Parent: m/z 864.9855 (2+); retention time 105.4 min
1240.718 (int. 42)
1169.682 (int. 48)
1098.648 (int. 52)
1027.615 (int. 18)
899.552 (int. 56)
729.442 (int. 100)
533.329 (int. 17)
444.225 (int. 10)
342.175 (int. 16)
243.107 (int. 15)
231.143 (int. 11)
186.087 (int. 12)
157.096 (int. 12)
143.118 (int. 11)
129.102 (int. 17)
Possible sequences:
1. VGGQFAAAQGLPVSSLVK: 99%
Modifications: none
Calculated monoisotopic mass: 1727.9570 Da
Bond coverage: 9 of 17
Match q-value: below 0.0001
Source protein: Gelsolin-like domain-containing protein (CHLRE_12g555550v5, A0A2K3D5U6)
Protein positions: 320-337
Taxon: Chlamydomonas reinhardtii
Fragment assignments: y7 729.442, y9 899.552, y11 1098.648, y12 1169.682, y13 1240.718, y10 1027.615, y5 533.329, a2 129.102, b4 342.175, internal GGQ 243.107, b2 157.096, internal GQ 186.087

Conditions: The sample originates from Chlamydomonas reinhardtii. Soluble secretome of mating Chlamydomonas reinhardtii gametes (plus and minus mixed) was analysed to find proteases and cleaved extracellular matrix proteins such as pherophorins. Proteins were fractionated by SDS-PAGE gel slices and identified by LC-MS/MS. Runs are replicate secretome preparations without a comparison between conditions. Sample conditions: material: soluble secretome of mating gametes; extract: SDS-PAGE gel slice, tryptic digest. Proteolysis was carried out with trypsin. The instrument was Orbitrap Fusion.